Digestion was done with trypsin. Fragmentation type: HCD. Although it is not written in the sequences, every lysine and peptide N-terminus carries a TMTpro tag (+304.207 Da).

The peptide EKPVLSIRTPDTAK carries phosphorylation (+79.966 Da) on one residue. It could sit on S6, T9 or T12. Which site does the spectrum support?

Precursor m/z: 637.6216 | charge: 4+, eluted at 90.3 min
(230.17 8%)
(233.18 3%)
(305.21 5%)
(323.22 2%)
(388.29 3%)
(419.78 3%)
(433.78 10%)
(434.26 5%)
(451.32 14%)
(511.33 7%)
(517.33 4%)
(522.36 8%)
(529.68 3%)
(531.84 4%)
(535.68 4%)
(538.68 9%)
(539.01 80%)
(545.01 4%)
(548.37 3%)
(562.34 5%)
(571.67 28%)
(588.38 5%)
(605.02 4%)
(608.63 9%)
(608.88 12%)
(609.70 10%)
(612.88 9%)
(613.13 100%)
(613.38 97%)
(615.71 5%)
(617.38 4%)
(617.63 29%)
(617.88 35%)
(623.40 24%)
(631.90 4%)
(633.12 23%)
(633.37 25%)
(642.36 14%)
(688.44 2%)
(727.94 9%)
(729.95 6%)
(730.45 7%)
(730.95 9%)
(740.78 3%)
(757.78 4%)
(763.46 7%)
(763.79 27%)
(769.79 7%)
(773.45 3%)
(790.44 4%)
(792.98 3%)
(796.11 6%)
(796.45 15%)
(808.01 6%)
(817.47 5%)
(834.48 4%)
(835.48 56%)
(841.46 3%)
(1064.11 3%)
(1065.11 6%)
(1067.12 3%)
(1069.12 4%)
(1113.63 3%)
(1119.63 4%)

The location is T9: EKPVLSIRT(ph)PDTAK. Placement on T9 fits b8^3+ at 511.33, b6^2+ at 631.90 and b7^2+ at 688.44; placement on S6 does not. T9 fits b9^3+ at 571.67, y3 at 623.40 and y5 at 835.48; the alternative, T12, fails to.

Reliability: strong
Explained peaks:
precursor-H3PO4^4+: 613.13
precursor-H3PO4^4+ isotope: 613.38
y5: 835.48
b9^3+: 571.67
precursor-NH3^4+: 633.37
y3: 623.40
precursor-H2O^4+: 633.12
b11^3+: 642.36
y1: 451.32
b2^2+: 433.78
y2: 522.36
b8^3+: 511.33
b9-H3PO4^2+: 808.01
b5^2+: 588.38
tag ion: 305.21
y5-H2O: 817.47
b1: 434.26
b4^2+: 531.84
b6^2+: 631.90
y12^2+: 841.46
b7^2+: 688.44